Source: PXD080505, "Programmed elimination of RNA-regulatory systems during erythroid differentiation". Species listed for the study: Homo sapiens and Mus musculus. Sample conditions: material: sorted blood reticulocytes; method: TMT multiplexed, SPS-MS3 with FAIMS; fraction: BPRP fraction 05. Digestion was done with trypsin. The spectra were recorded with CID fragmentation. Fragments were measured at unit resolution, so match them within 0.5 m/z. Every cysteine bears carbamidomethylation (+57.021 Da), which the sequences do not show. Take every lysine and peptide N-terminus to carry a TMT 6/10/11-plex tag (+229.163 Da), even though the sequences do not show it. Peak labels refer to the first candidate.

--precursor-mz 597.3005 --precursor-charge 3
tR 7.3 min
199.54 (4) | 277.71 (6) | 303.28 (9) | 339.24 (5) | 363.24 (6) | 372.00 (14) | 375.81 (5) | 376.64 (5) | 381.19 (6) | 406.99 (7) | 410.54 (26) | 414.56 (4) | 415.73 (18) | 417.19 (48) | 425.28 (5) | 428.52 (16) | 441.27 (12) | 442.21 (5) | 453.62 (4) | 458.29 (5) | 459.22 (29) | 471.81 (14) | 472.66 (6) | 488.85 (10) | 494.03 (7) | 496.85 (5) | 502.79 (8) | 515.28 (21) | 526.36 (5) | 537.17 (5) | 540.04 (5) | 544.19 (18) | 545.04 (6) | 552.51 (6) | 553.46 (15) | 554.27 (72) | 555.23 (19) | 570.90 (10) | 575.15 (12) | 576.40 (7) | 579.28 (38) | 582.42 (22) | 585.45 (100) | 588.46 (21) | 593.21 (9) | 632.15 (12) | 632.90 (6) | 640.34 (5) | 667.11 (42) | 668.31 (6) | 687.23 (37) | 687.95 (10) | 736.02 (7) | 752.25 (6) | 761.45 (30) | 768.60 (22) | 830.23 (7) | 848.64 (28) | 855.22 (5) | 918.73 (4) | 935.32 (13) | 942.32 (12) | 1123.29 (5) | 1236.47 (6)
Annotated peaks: 303.28 [y2+], 417.19 [y3+], 554.27 [y4+], 277.71 [y4++], 768.60 [y6+], 855.22 [y7+], 428.52 [y7++], 942.32 [y8+], 471.81 [y8++], 515.28 [y9++], 579.28 [y10++], 458.29 [b2+], 632.15 [b4+], 761.45 [b5+], 848.64 [b6+], 935.32 [b7+], 1236.47 [b10+], 687.23 [b11++], 537.17 [y4-NH3+], 570.90 [y10-H2O++], 459.22 [b7-H2O++], 502.79 [b8-H2O++], 553.46 [b9-H2O++], 667.11 [y12++ or y5+], 555.23 [y4+ isotope]
Leading candidate: EVSSESSSTLHNQR 99%
Mods: only the fixed ones; Chemical formula: C69[13C]4H121N22[15N]O29; Calculated monoisotopic mass: 1788.8805 Da; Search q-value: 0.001; Residues whose order the peaks leave open: E1-V2, T9-L10, Q13-R14